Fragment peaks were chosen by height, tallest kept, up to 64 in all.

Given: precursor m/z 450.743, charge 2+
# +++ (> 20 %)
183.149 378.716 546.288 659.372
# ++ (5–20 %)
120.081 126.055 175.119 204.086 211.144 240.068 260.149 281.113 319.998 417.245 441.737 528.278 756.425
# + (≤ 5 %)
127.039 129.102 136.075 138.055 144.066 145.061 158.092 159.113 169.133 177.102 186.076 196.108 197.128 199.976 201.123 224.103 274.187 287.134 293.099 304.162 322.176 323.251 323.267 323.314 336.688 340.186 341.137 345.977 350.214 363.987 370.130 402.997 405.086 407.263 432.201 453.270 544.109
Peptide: GSPLELER [0.99]
Bonds covered: 6 of 7
Protein: Amino acid transporter heavy chain SLC3A2 (SLC3A2, P08195)
Location: 606-613
Observed mass: 899.471 Da
Order taken from the database: G1-S2
Interpreted peaks:
m/z 378.72: y6^2
m/z 546.29: y4
m/z 659.37: y5
m/z 183.15: internal PL-28
m/z 756.43: y6
m/z 417.25: y3
m/z 175.12: y1
m/z 211.14: internal PL
m/z 441.74: parent-18^2
m/z 528.28: y4-18
m/z 340.19: internal PLE
m/z 145.06: b2
m/z 224.10: b3-18
m/z 287.13: y2-17
m/z 158.09: y1-17
m/z 304.16: y2
m/z 453.27: internal PLEL
m/z 322.18: internal PLE-18

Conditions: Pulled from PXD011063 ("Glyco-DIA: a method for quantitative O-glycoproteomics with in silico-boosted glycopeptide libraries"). Sample: Homo sapiens. Method development for quantitative O-glycoproteomics using data-independent acquisition with a spectral library of core1 O-glycopeptides built from cell lines and human serum. Sample conditions: material: serum; depletion: top 12 abundant proteins depleted; extract: Jacalin lectin enrichment (T/Tn glycopeptides), high-pH fractionated. Digestion was done with trypsin. Peptides were fragmented with HCD and the spectra were recorded on Orbitrap Fusion.